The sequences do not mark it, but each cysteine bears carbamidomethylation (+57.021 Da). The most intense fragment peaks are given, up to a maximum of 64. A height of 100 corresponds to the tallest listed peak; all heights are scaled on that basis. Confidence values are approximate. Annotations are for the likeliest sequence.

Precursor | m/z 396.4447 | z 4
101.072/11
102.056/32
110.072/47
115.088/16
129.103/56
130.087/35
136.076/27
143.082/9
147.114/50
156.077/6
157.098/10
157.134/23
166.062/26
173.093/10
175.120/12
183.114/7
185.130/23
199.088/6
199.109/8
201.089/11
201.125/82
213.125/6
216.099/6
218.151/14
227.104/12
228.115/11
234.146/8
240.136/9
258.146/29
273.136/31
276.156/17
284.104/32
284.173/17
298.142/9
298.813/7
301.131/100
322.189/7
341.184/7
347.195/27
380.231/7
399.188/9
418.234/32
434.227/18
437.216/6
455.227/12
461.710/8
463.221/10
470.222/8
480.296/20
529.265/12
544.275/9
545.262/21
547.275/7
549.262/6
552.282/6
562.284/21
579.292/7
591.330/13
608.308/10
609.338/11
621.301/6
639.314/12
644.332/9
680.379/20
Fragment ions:
147.114	y1
276.156	y2
347.195	y3
418.234	y4
547.275	y5
644.332	y6
301.131	b2
470.222	b8²⁺
129.103	y1-H2O
130.087	y1-NH3
258.146	y2-H2O
529.265	y5-H2O
463.221	y9-NH3²⁺
461.710	b8-NH3²⁺
273.136	a2
298.142	int(PEA)
341.184	int(PDK)
455.227	int(PDKN)
552.282	int(PDKNP)
639.314	int(PDKNPS)
102.056	imm E
110.072	imm H
136.076	imm Y
Top candidate: YHPDKNPSPEAAEK
Confidence: 0.99
PTMs: none
Elemental formula: C69H103N19O24
Theoretical neutral mass: 1581.7423 Da
Explained intensity: 51%
Bond coverage: 7 of 13
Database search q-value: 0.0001
Protein match: Type I HSP40 co-chaperone (YDJ1, A0A1D8PSQ3)
Position in protein: 33-46

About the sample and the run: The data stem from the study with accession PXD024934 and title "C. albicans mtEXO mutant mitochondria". The sample derives from Candida albicans. Sample conditions: material: isolated mitochondria; extract: FASP trypsin digest. Enzyme: trypsin. The spectra come from LTQ Orbitrap Elite, and fragmentation was by HCD.